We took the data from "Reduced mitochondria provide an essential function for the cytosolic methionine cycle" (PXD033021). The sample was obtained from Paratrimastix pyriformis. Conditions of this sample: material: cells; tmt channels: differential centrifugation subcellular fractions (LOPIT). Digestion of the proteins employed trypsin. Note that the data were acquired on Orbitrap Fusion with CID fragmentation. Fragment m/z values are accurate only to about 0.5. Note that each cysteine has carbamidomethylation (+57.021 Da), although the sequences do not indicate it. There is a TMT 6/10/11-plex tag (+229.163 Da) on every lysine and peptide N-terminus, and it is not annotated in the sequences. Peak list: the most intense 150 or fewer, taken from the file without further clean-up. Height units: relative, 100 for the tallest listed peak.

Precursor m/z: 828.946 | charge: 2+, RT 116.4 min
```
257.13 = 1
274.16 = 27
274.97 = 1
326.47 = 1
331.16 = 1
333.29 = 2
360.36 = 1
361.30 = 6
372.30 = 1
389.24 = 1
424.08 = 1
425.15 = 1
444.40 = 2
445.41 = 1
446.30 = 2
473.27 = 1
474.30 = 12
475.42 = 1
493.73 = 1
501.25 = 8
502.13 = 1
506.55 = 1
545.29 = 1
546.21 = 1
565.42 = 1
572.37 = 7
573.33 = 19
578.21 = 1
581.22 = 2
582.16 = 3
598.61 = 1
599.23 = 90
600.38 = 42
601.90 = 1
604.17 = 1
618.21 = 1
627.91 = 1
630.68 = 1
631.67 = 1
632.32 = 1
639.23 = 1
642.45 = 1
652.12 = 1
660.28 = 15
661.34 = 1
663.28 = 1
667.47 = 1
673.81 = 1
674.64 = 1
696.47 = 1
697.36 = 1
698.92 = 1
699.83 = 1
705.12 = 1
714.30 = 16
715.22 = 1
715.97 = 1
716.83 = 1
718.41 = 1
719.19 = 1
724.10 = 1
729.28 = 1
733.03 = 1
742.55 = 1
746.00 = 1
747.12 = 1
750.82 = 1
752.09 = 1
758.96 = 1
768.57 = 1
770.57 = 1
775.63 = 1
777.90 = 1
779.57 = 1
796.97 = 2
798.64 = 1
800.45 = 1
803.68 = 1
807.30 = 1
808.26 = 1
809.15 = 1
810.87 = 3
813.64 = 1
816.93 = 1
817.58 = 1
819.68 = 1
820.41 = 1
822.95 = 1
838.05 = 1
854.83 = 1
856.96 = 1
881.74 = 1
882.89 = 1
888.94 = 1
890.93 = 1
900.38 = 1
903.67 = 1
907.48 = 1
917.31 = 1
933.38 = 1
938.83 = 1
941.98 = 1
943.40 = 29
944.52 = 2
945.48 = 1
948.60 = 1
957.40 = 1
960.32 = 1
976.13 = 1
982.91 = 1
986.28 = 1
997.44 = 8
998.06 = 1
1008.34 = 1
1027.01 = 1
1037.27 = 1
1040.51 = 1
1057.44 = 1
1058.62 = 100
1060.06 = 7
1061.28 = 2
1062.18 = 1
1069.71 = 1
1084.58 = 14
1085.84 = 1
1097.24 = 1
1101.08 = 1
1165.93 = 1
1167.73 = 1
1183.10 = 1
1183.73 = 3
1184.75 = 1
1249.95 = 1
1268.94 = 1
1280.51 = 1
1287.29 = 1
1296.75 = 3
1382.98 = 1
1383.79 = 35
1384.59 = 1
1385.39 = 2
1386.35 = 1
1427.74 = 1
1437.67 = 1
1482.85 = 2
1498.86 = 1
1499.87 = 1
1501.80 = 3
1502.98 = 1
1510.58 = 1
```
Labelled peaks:
ion	m/z
y2+ +VR	274.16
y5+ +PLD	599.23
y6+ +D	714.30
y9+ +PAD	997.44
y10+ +S	1084.58
y11+ +V	1183.73
y12+ +L	1296.75
b1+ +M	361.30
b2+ +L	474.30
b3+ +V	573.33
b4+ +S	660.28
b7+ +PAD	943.40
b8+ +D	1058.62
b11+ +PLD	1383.79
y5-H2O+	581.22
y5-NH3+	582.16
a2+	446.30
b2+ isotope	475.42
y5+ isotope	600.38
b4+ isotope	661.34
y6+ isotope	715.22
b7+ isotope	944.52
y11+ isotope	1184.75
b11+ isotope	1384.59
Peptide call: MLVSPADDPLDVR
Certainty: 0.99
Modified residues: only the fixed ones; Molecular formula: C69[13C]4H122N17[15N]O23S; Calculated monoisotopic mass: 1655.8755 Da; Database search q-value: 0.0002; Source protein: HECT E3 ubiquitin ligase (PAPYR_1323, A0ABQ8UTH5); Species: Paratrimastix pyriformis; Stretches of unproven order: P5-D7, P9-D11, V12-R13